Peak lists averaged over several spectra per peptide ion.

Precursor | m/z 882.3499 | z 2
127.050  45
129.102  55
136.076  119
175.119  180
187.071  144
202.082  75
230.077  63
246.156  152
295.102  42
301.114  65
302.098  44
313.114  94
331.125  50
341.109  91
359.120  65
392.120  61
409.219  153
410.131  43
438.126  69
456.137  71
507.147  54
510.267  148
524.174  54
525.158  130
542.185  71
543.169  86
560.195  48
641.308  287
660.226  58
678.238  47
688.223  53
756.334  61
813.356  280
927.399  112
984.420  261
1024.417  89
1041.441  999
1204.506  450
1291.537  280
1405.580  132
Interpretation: GN[Deamidated]GENSYGGNGDMTYAR [very strong, 99%]
Modifications: deamidation on N2 | Chemical formula: C70H102N22O30S | Explained intensity: 85% | Protein match: Outer membrane porin F (ompF, P02931) | Protein positions: 48-64 | Taxon: Escherichia coli
Matched peaks:
- immonium Y, 136.076
- y1, 175.119
- int. GE, 187.071
- a3, 202.082
- b3, 230.077
- y2, 246.156
- int. GEN, 301.114
- int. N[Deamidated]GE, 302.098
- a4, 331.125
- b4-H2O, 341.109
- b4, 359.120
- y3, 409.219
- b5-NH3, 456.137
- y4, 510.267
- b6-H2O, 542.185
- b6-NH3, 543.169
- b6, 560.195
- y5, 641.308
- y6, 756.334
- y7, 813.356
- y8, 927.399
- y9, 984.420
- y10-NH3, 1024.417
- y10, 1041.441
- y11, 1204.506
- y12, 1291.537
- y13, 1405.580

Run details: Source organism: Escherichia coli. Peptides were fragmented with HCD.